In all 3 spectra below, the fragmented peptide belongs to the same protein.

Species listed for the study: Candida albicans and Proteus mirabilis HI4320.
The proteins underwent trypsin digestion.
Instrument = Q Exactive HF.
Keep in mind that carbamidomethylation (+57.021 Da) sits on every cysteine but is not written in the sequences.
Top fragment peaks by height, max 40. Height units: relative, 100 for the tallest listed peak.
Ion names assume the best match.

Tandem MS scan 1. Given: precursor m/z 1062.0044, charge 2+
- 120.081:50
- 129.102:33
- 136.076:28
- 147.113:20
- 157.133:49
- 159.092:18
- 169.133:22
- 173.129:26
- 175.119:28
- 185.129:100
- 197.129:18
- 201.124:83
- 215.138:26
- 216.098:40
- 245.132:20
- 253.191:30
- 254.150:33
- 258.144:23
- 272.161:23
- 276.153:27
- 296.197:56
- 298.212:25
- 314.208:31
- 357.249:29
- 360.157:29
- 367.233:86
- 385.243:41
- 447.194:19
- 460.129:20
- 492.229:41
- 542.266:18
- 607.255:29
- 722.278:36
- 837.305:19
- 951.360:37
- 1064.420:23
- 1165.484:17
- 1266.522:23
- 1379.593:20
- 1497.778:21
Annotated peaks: 185.129 b2+ | 367.233 b4-H2O+ | 201.124 int LS | 296.197 int LSL-H2O | 157.133 a2+ | 385.243 b4+ | 492.229 y4+ | 951.360 y8+ | 722.278 y6+ | 254.150 int ALS-H2O | 129.102 y1-H2O+ | 314.208 int LSL | 357.249 a4+ | 360.157 int LMD | 607.255 y5+ | 276.153 y2+ | 173.129 int LS-CO | 215.138 int LT | 298.212 b3+ | 1266.522 y11+ | 272.161 int ALS | 1064.420 y9+ | 258.144 y2-H2O+ | 1379.593 y12+ | 245.132 int LM | 460.129 int NDDD | 147.113 y1+ | 837.305 y7+ | 197.129 int LT-H2O | 1165.484 y10+
Candidates: {"LALSLMDLTTLNDDDTDEK": "99%"}

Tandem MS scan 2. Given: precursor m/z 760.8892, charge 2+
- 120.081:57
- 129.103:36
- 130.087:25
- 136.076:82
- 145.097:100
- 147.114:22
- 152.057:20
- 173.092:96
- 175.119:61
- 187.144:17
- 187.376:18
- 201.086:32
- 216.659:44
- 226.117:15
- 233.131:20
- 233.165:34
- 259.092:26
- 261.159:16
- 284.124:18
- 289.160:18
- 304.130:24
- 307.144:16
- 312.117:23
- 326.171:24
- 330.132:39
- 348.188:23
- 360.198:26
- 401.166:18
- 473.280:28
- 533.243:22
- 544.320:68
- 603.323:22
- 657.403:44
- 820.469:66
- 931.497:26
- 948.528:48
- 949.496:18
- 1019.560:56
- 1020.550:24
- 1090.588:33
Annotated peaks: 145.097 a2+ | 173.092 b2+ | 136.076 immonium Y | 544.320 y5+ | 820.469 y7+ | 175.119 y1+ | 1019.560 y9+ | 948.528 y8+ | 657.403 y6+ | 330.132 int AEE | 1090.588 y10+ | 201.086 int AE | 473.280 y4+ | 259.092 int EE | 931.497 y8-NH3+ | 360.198 y3+ | 312.117 int AEE-H2O | 289.160 y2+ | 284.124 b3-H2O+ | 401.166 int AEEA
Candidates: {"TAEEAAQYLALANR": "99%"}

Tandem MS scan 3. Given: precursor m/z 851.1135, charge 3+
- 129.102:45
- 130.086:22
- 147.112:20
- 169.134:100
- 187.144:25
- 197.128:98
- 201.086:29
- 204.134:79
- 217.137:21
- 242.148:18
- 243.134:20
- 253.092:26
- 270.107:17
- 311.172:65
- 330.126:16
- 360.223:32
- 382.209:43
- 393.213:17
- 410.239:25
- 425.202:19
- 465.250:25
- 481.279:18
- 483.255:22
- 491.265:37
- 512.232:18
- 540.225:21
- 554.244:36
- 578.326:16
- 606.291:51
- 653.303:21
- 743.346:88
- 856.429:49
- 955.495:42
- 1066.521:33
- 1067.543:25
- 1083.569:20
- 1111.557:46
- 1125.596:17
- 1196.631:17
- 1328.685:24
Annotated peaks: 169.134 a2+ | 197.128 b2+ | 743.346 y7+ | 204.134 y2+ | 311.172 int PVN | 606.291 y6+ | 856.429 y8+ | 1111.557 b11+ | 129.102 y1-H2O+ | 382.209 int PVNA | 955.495 y9+ | 491.265 y5+ | 1066.521 y10-NH3+ | 360.223 y4+ | 201.086 int AE | 253.092 int HD | 410.239 b4+ | 483.255 int PVNAT | 130.086 y1-NH3+ | 243.134 int LE | 1083.569 y10+ | 147.112 y1+ | 242.148 int LQ | 481.279 b5+ | 1196.631 y11+ | 393.213 b4-NH3+
Candidates: {"VPVNATLESAELMLQVIHDMGVGK": "99%"}

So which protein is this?
Deoxyribose-phosphate aldolase (deoC, B4EWA4, Proteus mirabilis).

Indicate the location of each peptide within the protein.
LALSLMDLTTLNDDDTDEK (10-28), VPVNATLESAELMLQVIHDMGVGK (173-196), TAEEAAQYLALANR (208-221).

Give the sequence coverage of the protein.
57 out of 259 residues (22%).